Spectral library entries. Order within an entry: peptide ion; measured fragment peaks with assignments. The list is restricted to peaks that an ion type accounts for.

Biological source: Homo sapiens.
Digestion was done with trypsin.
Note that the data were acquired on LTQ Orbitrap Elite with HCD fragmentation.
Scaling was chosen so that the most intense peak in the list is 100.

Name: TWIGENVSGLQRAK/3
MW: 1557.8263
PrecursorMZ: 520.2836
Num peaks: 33
129.102 20 y1-H2O
130.085 8 y1-NH3
143.118 6 int. IG-CO
147.113 15 y1
159.076 6 int. GE-CO
159.092 14 imm(W)
171.113 20 int. IG
187.070 8 int. GE
244.092 6 int. EN
260.139 88 a2
288.134 58 b2
300.157 5 int. IGE
301.115 19 int. GEN
374.250 6 y3
380.225 5 y7^2
400.182 7 int. GENV
486.784 11 y9^2
502.312 13 y4
542.295 6 y10-H2O^2
551.300 8 y10^2
571.302 7 y11-NH3^2
579.815 50 y11^2
615.395 5 y5
627.846 10 y12-NH3^2
636.357 42 y12^2
672.416 38 y6
741.428 5 y7-H2O
742.425 9 y7-NH3
759.446 100 y7
858.519 17 y8
972.552 15 y9
1141.604 4 y11-NH3
1158.619 11 y11
Posterior probability: 99%

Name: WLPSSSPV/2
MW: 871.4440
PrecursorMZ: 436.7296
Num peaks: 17
157.097 9 int. PS-CO
159.091 12 imm(W)
167.081 3 int. PS-H2O
185.092 20 int. PS
215.139 100 y2
254.113 16 int. PSS-H2O
272.124 5 int. PSS
272.176 49 a2
300.171 10 b2
302.171 6 y3
359.156 18 int. PSSS
397.223 1 b3
456.210 3 int. PSSSP
553.277 2 b5-H2O
573.291 8 y6
640.305 6 b6-H2O
658.316 2 b6
Posterior probability: 90%

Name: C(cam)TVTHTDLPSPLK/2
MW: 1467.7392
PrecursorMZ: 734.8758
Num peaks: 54
129.102 33 y1-H2O
130.086 29 y1-NH3
133.043 18 a1
147.113 61 y1
183.149 26 int. LP-CO
201.124 9 int. TV
211.143 16 int. LP
234.090 35 a2
239.114 23 int. TH
244.075 52 b2-H2O
260.197 16 y2
262.086 54 b2
343.143 40 b3-H2O
357.249 100 y3
361.153 21 b3
395.228 7 int. LPSP
444.189 11 b4-H2O
444.280 21 y4
455.187 13 int. THTD
462.200 16 b4
464.711 7 b8^2
467.223 9 int. HTDL
495.276 11 y9-H2O^2
504.281 29 y9^2
523.328 10 y5-H2O
541.334 78 y5
545.798 14 y10-H2O^2
547.749 14 b10-H2O^2
554.803 22 y10^2
556.755 8 b10^2
571.264 20 a5
581.250 13 b5-H2O
595.330 7 y11-H2O^2
599.259 21 b5
604.335 13 y11^2
654.418 57 y6
654.856 10 y12^2
700.306 13 b6
725.871 42 parent-H2O^2
769.444 27 y7
797.325 10 b7-H2O
815.332 52 b7
870.492 74 y8
900.422 17 a8
910.410 17 b8-H2O
928.418 87 b8
989.533 12 y9-H2O
1007.551 71 y9
1090.578 11 y10-H2O
1094.492 40 b10-H2O
1108.599 83 y10
1112.502 43 b10
1207.666 28 y11
1322.642 14 b12
Posterior probability: 99%

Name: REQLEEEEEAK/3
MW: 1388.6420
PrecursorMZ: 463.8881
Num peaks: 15
129.102 100 y1-H2O
130.086 43 y1-NH3
147.113 60 y1
218.150 26 y2
286.151 10 b2
386.214 15 a3
414.209 82 b3
476.236 12 y4
499.297 35 a4
527.295 46 b4
605.281 17 y5
656.339 22 b5
716.316 13 y6-H2O
734.318 28 y6
863.364 9 y7
Posterior probability: 99%

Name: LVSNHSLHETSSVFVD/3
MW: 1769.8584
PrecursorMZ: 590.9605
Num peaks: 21
120.081 95 imm(F)
134.045 24 y1
185.164 15 a2
213.159 7 b2
219.149 8 int. VF-CO
233.113 27 y2
247.144 3 int. VF
444.735 7 b8^2
509.259 19 b9^2
559.784 33 b10^2
594.293 22 b11-H2O^2
603.296 20 b11^2
637.809 100 b12-H2O^2
646.812 25 b12^2
687.345 32 b13-H2O^2
696.353 6 b13^2
696.854 6 b13^2 13C
751.408 3 b7
1017.509 5 b9
1274.618 6 b12-H2O
1391.689 4 b13
Posterior probability: 99%